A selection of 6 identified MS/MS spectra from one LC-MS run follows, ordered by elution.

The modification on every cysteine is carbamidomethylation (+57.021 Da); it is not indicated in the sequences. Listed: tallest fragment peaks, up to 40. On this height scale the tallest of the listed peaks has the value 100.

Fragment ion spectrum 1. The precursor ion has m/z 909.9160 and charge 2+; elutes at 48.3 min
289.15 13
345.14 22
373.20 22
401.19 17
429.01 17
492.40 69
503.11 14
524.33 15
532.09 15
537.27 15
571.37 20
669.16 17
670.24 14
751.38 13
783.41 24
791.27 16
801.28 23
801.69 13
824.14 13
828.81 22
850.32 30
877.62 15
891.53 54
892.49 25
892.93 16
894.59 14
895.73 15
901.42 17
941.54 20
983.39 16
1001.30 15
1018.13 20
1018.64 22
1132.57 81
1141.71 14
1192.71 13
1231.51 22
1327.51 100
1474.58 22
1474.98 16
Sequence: KEDTNVGCNPPDFPTK
Assignment confidence: very likely
PTMs: only the fixed ones; Elemental formula: C77H119N21O28S; Matched intensity: 47%; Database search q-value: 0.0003; Protein: GH16 domain-containing protein (AB1Y20_021127, A0AB34JIR1); Location: 406-421
Matched peaks: y3 or a3 345.14, b3 373.20, y4 492.40, b5-NH3 571.37, b6-H2O 669.16, y7-H2O 783.41, y7 801.28, b9-NH3 1001.30, y10 1132.57, y11 1231.51, b12 1327.51, b13 1474.58

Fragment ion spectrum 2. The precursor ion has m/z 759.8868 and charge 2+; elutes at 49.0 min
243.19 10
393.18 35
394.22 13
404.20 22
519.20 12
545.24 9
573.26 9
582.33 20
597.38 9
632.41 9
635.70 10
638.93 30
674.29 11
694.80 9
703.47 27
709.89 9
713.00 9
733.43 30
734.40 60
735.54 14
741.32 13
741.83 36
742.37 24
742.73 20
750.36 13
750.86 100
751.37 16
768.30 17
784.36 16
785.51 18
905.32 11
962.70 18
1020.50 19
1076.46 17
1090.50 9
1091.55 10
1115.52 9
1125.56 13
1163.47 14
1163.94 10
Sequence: ELISNGSDALDKTR
Assignment confidence: near certain
PTMs: none; Elemental formula: C62H107N19O25; Matched intensity: 38%; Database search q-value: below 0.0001; Protein: Histidine kinase/HSP90-like ATPase domain-containing protein (AB1Y20_016656, A0AB34ICA3); Location: 78-91
Matched peaks: b2 243.19, y3 404.20, y4 519.20, y11++ 582.33, b6-NH3 597.38, y5 632.41, y12++ 638.93, y6 703.47, p-H2O++ 750.86, y8 905.32, y10 1076.46, b11 1115.52, y11 1163.47

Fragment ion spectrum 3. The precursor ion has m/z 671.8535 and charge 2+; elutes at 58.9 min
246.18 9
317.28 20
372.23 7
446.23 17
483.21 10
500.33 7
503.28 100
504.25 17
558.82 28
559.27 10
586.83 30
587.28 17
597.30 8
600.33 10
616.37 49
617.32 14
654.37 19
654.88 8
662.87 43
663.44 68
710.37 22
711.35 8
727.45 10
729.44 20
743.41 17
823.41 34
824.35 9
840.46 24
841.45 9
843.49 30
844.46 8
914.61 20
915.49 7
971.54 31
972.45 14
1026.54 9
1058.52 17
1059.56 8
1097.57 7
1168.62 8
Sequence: VANSGANLLGEAAR
Assignment confidence: near certain
PTMs: none; Elemental formula: C55H95N19O20; Matched intensity: 77%; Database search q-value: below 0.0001; Protein: Uncharacterized protein (AB1Y20_021734, A0AB34JN27); Location: 742-755
Matched peaks: y2 246.18, y3 317.28, b4 372.23, y4 446.23, b6-NH3 483.21, b6 500.33, y5 503.28, y5 iso1 504.25, y12++ 586.83, b7-NH3 597.30, y6 616.37, y6 iso1 617.32, p-H2O++ 662.87, b8-NH3 710.37, b8 727.45, y7 729.44, b9-NH3 823.41, b9-NH3 iso1 824.35, b9 840.46, b9 iso1 841.45, y8 843.49, y8 iso1 844.46, y9 914.61, y9 iso1 915.49, y10 971.54, y10 iso1 972.45, b11 1026.54, y11 1058.52, y11 iso1 1059.56, b12 1097.57, b13 1168.62

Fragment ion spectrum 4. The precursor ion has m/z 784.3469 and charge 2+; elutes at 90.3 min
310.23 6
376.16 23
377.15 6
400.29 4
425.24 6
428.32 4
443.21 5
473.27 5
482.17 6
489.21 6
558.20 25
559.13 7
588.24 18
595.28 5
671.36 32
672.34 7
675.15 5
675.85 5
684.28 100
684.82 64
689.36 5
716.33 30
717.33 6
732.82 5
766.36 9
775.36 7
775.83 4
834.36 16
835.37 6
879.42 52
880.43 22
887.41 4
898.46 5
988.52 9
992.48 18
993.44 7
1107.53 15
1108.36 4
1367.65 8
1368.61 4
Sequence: EAPYDLYQDYYK
Assignment confidence: near certain
PTMs: none; Elemental formula: C74H98N14O24; Matched intensity: 69%; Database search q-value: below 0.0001; Protein: Histidine kinase/HSP90-like ATPase domain-containing protein (AB1Y20_016656, A0AB34ICA3); Location: 369-380
Matched peaks: y2 310.23, b4-H2O 443.21, y3 473.27, b5-H2O 558.20, b5-H2O iso1 559.13, y4 588.24, b6-H2O 671.36, y10++ 684.28, b6 689.36, y5 716.33, y5 iso1 717.33, p-H2O++ 775.36, b7-H2O 834.36, b7-H2O iso1 835.37, y6 879.42, y6 iso1 880.43, y7 992.48, y7 iso1 993.44, y8 1107.53, y8 iso1 1108.36, y10 1367.65, y10 iso1 1368.61

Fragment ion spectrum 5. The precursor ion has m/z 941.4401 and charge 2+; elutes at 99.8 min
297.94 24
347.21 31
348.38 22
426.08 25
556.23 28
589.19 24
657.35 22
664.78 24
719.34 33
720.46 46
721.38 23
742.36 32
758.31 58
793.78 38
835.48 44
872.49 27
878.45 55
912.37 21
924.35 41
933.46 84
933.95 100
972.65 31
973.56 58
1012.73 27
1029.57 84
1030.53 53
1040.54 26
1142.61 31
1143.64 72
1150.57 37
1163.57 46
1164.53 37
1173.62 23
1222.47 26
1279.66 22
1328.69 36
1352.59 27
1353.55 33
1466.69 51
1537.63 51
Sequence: [Gln->pyro-Glu]-QWAGEGELGHDGMIASLK
Assignment confidence: very likely
PTMs: cyclisation to pyroglutamate on the N-terminus; Elemental formula: C82H124N22O27S; Matched intensity: 14%; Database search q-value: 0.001; Protein: Coronin (AB1Y20_001373, A0AB34KBU8); Location: 147-164
Matched peaks: b2 297.94, y3 347.21, b4 426.08, y13++ 664.78, y7 719.34, b11 1163.57, b11 iso1 1164.53

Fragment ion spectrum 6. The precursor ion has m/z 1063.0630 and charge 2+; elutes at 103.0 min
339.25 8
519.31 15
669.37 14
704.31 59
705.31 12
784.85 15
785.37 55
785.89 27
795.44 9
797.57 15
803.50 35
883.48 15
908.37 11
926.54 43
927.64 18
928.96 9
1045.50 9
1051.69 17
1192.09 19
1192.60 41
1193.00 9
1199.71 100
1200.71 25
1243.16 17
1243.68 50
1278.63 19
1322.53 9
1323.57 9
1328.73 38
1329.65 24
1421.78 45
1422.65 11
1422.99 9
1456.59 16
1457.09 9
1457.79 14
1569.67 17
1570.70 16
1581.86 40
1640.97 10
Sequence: LTAAQALQEPWIVGQGTDVK
Assignment confidence: very likely
PTMs: none; Elemental formula: C95H153N25O30; Matched intensity: 61%; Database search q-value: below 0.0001; Protein: Protein kinase domain-containing protein (AB1Y20_006293, A0AB34J465); Location: 239-258
Matched peaks: b4-H2O 339.25, y5 519.31, b7 669.37, y7 704.31, y7 iso1 705.31, y14++ 785.37, b8 797.57, y8 803.50, b9 926.54, b9 iso1 927.64, b11-NH3 1192.60, y11 1199.71, y11 iso1 1200.71, y12 1328.73, y12 iso1 1329.65, b13 1421.78, b13 iso1 1422.65, y15 1640.97

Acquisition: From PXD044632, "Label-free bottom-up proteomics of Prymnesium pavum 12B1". The sample material stems from Prymnesium parvum. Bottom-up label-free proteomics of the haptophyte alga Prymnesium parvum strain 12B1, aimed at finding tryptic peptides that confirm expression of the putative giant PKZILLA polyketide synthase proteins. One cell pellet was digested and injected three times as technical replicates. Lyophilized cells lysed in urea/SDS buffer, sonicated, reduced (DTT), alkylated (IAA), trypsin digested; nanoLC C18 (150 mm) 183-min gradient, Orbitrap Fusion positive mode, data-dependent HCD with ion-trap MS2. Recorded for this sample: strain: 12B1; material: lyophilized cell pellet; extract: tryptic peptides (urea/SDS lysate). Proteins were subjected to digestion with trypsin. These are CID spectra acquired on Orbitrap Fusion. Low-resolution MS/MS; allow 0.5 m/z on fragment masses.